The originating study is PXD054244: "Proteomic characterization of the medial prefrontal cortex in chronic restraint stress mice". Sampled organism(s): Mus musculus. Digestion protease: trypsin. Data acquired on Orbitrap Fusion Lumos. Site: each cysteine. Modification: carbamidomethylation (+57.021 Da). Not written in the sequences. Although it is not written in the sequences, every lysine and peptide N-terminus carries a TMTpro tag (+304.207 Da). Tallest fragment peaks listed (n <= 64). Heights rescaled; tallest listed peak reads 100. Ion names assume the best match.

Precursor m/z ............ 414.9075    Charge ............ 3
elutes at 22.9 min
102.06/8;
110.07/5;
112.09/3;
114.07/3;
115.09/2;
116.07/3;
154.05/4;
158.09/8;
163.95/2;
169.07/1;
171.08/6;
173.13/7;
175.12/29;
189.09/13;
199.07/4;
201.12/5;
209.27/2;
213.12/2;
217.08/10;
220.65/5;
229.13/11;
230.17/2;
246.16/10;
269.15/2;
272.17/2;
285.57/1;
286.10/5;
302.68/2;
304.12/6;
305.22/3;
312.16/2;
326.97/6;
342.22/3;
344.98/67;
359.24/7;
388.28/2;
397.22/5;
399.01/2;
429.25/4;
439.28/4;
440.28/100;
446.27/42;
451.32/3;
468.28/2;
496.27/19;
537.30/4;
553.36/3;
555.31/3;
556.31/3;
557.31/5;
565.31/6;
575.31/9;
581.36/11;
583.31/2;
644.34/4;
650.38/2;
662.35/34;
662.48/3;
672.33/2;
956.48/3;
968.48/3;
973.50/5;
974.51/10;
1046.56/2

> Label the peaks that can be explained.
imm. E 102.06, imm. R-NH3 112.09, y1-NH3 158.09, y1 175.12, y2-NH3 229.13, y2 246.16, internal SES-H2O 286.10, internal SES 304.12, tag ion 305.22, y3-NH3 342.22, y3 359.24, y4-NH3 429.25, y4 446.27, a2 553.36, y5-H2O 557.31, y5 575.31, b2 581.36, y6-H2O 644.34, b3-H2O 650.38, y6 662.35

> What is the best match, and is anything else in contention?
LYSESLAR (secure, 99%)